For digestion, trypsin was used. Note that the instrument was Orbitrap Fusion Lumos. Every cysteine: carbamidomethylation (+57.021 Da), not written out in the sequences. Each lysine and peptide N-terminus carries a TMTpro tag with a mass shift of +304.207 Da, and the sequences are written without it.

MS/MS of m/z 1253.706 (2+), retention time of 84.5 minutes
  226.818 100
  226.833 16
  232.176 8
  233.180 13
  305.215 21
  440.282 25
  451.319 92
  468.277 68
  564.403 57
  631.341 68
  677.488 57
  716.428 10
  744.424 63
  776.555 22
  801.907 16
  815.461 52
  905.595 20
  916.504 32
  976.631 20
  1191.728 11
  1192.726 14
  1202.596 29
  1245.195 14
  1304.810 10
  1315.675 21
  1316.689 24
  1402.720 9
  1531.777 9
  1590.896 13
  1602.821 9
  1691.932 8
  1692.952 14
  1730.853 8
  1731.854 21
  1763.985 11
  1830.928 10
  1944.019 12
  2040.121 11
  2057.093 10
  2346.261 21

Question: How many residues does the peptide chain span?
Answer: 18 residues long.

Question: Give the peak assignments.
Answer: 451.319 y1 | 631.341 b2 | 468.277 b1 | 744.424 b3 | 564.403 y2 | 677.488 y3 | 815.461 b4 | 916.504 b5 | 1202.596 b9 | 440.282 a1 | 1316.689 b10 M+1 | 776.555 y4 | 305.215 intact tag | 1315.675 b10 | 905.595 y5 | 976.631 y6 | 1245.195 p-NH3++ | 1192.726 y8 M+1 | 1590.896 y13 | 1191.728 y8 | 716.428 a3 | 1304.810 y9 | 1402.720 b11 | 1691.932 y14 | 1730.853 b14

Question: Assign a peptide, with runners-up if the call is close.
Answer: YYLATGGGDISQAEVLLK
Estimated confidence: very high
Could also be: -

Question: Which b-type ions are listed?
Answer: b1, b2, b3, b4, b5, b9, b10, b11 and b14.